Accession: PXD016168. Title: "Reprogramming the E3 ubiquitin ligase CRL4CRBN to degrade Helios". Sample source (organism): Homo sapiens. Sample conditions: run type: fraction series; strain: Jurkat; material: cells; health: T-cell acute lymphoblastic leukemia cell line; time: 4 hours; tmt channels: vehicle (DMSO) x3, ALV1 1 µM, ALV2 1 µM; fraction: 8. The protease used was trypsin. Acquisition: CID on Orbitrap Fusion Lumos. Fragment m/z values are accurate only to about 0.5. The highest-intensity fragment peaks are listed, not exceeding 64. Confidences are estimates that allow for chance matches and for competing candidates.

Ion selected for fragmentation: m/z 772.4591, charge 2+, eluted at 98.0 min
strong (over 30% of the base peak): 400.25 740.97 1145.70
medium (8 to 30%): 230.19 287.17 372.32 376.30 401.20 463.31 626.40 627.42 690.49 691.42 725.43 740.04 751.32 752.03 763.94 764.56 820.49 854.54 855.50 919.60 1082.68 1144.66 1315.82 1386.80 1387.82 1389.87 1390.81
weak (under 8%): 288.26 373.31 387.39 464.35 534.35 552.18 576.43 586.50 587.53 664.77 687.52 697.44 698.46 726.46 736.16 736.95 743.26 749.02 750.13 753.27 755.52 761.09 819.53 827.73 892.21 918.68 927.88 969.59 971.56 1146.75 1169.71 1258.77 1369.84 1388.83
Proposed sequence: (+229.16)-GLPEVENLSK(+229.16)
Reliability: confident
Modified residues: a TMT 6/10/11-plex tag on the N-terminus and a TMT 6/10/11-plex tag on K10; Elemental formula: C63[13C]8H120N14[15N]2O21; Taxon: Homo sapiens; Precursor neutral mass: 1542.904 Da; Specificity: one end was not made by the enzyme; Residues whose order the peaks leave open: P3-E4
Peaks accounted for: 400.25 b2 | 1144.66 y8 | 372.32 a2 | 463.31 y2 | 287.17 b1 | 401.20 b2 isotope | 690.49 y4 | 626.40 b4 | 376.30 y1 | 725.43 b5 | 854.54 b6 | 819.53 y5 | 918.68 y6 | 697.44 a5 | 576.43 y3